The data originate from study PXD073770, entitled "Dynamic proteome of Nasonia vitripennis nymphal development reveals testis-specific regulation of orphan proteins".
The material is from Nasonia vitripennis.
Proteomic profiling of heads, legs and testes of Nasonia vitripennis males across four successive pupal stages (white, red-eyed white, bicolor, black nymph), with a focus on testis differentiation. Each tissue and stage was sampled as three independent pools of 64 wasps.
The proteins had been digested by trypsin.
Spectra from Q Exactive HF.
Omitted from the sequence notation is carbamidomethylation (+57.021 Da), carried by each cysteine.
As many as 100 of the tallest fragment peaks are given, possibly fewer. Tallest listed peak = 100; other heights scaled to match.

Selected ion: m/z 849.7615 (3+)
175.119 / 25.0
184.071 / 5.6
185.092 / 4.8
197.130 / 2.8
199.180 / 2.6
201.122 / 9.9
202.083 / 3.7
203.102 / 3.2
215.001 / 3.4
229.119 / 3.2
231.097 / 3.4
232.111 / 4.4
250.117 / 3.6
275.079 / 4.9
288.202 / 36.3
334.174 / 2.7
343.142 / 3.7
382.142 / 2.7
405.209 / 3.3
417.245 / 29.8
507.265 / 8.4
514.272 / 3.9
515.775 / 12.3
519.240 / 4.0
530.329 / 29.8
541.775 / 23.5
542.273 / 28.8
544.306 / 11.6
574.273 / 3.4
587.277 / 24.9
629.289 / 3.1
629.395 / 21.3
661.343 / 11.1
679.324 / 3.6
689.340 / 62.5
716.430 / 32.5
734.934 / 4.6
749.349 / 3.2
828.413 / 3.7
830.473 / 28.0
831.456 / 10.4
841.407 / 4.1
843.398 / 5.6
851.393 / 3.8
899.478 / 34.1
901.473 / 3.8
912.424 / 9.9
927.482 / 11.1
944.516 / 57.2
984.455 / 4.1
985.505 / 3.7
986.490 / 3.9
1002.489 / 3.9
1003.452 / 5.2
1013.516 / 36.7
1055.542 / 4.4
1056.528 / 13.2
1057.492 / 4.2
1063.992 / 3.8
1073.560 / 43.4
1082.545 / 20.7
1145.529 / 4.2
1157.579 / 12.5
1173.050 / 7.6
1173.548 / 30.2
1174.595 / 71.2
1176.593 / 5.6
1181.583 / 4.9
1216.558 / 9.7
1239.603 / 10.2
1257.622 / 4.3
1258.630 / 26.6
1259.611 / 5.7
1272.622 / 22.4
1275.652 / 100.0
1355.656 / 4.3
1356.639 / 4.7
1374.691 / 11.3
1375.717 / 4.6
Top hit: AVYAHFPINCVTTENNSVIEIR
Match confidence: 99%
Elemental formula: C112H175N31O35S
Precursor mass error: +1.5 ppm
Explained intensity: 77%
Protein's organism: Nasonia vitripennis
Stretches of unproven order: A1-Y3, P7-I8
Fragment ions: 175.119 [y1]; 184.071 [int. NS-H2O]; 185.092 [int. TT-H2O]; 201.122 [int. VT]; 202.083 [int. NS]; 203.102 [int. TT]; 231.097 [int. TE]; 275.079 [int. NC]; 288.202 [y2]; 334.174 [b3]; 405.209 [b4]; 417.245 [y3]; 507.265 [b9++]; 530.329 [y4]; 542.273 [b5]; 587.277 [b10++]; 629.395 [y5]; 661.343 [a6]; 689.340 [b6]; 716.430 [y6]; 830.473 [y7]; 899.478 [b8]; 927.482 [y8-NH3]; 944.516 [y8]; 1013.516 [b9]; 1055.542 [y9-H2O]; 1056.528 [y9-NH3]; 1057.492 [b19-NH3++]; 1073.560 [y9]; 1157.579 [y10-NH3]; 1173.548 [b10]; 1174.595 [y10]; 1258.630 [y11-NH3]; 1272.622 [b11]; 1275.652 [y11]; 1355.656 [b12-H2O]; 1356.639 [b12-NH3]